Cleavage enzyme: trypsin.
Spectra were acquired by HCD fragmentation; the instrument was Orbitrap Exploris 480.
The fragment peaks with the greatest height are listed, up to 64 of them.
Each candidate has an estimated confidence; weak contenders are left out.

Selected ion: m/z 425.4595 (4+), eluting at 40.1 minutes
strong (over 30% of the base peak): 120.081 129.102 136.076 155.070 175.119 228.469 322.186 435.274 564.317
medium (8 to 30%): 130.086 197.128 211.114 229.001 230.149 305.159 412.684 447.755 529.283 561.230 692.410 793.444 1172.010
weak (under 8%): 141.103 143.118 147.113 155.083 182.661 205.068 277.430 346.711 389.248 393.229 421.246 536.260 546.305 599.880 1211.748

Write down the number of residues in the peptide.
Peptide length = 13 residues.

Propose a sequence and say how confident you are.
M[Oxidation]LDHEYTTKEIFR (prob. 99%)

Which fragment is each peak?
y1: 175.119
y2: 322.186
y3: 435.274
y4: 564.317
y5: 692.410
y5(2+): 346.711
y6: 793.444
y7(2+): 447.755
y8(2+): 529.283
y2-17: 305.159
y4-18: 546.305
b2-64: 197.128
internal-TK: 230.149
imm F: 120.081
imm Y: 136.076